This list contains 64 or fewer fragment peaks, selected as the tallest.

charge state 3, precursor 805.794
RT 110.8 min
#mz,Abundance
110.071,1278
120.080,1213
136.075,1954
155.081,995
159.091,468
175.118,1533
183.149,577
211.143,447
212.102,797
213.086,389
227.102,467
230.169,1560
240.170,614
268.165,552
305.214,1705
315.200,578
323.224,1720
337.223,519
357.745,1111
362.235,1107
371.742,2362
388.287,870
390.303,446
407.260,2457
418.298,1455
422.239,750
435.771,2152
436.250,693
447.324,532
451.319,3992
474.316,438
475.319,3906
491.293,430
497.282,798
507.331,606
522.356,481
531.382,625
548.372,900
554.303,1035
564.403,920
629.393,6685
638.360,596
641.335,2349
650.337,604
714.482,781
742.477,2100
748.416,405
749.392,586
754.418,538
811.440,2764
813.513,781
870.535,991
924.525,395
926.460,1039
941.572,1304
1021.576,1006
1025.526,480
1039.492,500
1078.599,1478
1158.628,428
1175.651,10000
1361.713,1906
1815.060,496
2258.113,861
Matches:
1. (tmtpro)-GLPGIAGALGEPGPLGISGPPGAR (99%)
Calculated mass: 2414.3606 Da
Bond coverage: 18 of 23
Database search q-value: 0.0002
Source protein: Collagen alpha-2(I) chain (Col1a2, Q01149)
Protein positions: 889-912
Organism: Mus musculus
Measured neutral mass: 2414.360 Da
Peaks accounted for: 155.08 (int PG), 175.12 (y1), 183.15 (int LP-CO), 211.14 (int LP), 227.10 (int EP), 268.17 (int LPG), 305.21 (whole tag), 362.24 (b1), 422.24 (int PGPLG), 447.32 (a2), 475.32 (b2), 497.28 (y5), 554.30 (y6), 629.39 (b4), 641.34 (y7), 714.48 (a5), 742.48 (b5), 754.42 (y8), 811.44 (y9), 813.51 (b6), 870.54 (b7), 924.53 (y10), 941.57 (b8), 1021.58 (y11), 1078.60 (y12), 1158.63 (y13-NH3), 1175.65 (y13), 1361.71 (y15)

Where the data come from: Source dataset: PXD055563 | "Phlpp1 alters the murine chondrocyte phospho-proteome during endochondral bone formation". The sample was prepared from Mus musculus. Sample details: material: chondrocytes; extract: total protein (unenriched); fraction: 02. Protein cleavage by trypsin. Mass spectrometer: Orbitrap Fusion Lumos.